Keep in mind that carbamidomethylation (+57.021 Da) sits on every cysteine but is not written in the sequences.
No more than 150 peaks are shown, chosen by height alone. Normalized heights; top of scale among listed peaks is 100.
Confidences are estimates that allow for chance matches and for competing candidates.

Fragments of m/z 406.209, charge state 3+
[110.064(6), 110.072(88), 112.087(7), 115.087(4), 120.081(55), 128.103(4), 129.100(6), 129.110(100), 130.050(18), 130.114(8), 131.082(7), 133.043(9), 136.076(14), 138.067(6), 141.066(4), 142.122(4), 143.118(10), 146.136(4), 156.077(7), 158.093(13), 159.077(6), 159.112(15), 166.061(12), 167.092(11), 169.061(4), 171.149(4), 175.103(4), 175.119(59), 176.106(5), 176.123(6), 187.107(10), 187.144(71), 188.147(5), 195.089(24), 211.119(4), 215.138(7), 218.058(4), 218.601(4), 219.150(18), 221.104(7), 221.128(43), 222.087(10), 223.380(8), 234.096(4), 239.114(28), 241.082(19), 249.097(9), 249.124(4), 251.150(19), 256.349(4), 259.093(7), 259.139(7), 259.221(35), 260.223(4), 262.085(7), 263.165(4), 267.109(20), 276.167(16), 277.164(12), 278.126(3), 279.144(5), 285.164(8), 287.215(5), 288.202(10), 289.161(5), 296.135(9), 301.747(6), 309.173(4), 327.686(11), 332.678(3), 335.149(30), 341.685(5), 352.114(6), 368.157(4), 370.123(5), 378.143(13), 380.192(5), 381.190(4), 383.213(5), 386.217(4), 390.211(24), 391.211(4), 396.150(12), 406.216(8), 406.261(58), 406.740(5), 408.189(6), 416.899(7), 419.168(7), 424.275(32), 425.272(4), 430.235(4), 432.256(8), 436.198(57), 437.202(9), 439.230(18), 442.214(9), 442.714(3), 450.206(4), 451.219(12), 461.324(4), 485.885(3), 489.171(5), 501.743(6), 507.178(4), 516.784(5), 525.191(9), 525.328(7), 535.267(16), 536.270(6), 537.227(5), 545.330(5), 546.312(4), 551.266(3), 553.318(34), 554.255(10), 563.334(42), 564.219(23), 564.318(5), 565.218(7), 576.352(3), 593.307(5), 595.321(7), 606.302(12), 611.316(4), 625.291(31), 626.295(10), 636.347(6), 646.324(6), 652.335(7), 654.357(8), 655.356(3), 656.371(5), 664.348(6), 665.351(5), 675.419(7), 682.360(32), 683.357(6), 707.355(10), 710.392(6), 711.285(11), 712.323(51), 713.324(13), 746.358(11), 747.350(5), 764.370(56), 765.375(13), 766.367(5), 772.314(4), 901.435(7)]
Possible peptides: {"TLTHGTAVCTR": 0.99}
PTMs: only the fixed ones | Molecular formula: C49H85N17O17S | Theoretical neutral mass: 1215.6030 Da | Share of listed intensity explained: 33% | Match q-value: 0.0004 | Protein match: Fatty acid-binding protein, heart (FABP3, P05413) | Location: 117-127 | Organism: Homo sapiens | Peptide ends: one end was not made by the enzyme | Residues the ladder does not order: T1-L2
Annotated peaks: 110.07 = Imm-H | 112.09 = Imm-R-NH3 | 133.04 = Imm-C(cam) | 158.09 = y1-NH3 | 175.12 = y1 | 176.12 = y1 13C | 187.14 = a2 | 188.15 = a2 13C | 215.14 = b2 | 218.60 = y3^2+ | 259.14 = y2-NH3 | 276.17 = y2 | 278.13 = internal THG-H2O | 296.14 = internal THG | 332.68 = b7-H2O^2+ | 341.69 = b7^2+ | 419.17 = y3-NH3 | 436.20 = y3 | 437.20 = y3 13C | 442.21 = y8-H2O^2+ | 442.71 = y8-H2O^2+ 13C | 451.22 = y8^2+ | 501.74 = y9^2+ | 535.27 = y4 | 536.27 = y4 13C | 593.31 = b6-H2O | 606.30 = y5 | 611.32 = b6 | 654.36 = a7 | 655.36 = a7 13C | 664.35 = b7-H2O | 665.35 = b7-H2O 13C | 682.36 = b7 | 683.36 = b7 13C | 707.36 = y6 | 746.36 = y7-H2O | 747.35 = y7-NH3 | 764.37 = y7 | 765.38 = y7 13C | 901.44 = y8

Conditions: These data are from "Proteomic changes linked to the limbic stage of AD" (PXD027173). The sample was taken from Homo sapiens. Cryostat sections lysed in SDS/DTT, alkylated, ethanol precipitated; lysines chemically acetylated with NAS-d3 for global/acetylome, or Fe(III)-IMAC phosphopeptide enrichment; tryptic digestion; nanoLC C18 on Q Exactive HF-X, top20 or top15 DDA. The sample: material: brain tissue, entorhinal cortex; clinical group: Alzheimer's disease (Braak stage III-IV); extract: NAS-d3 chemical acetylation, unenriched peptides (global proteome and acetylome). Digestion protease: trypsin. The experiment used HCD for fragmentation.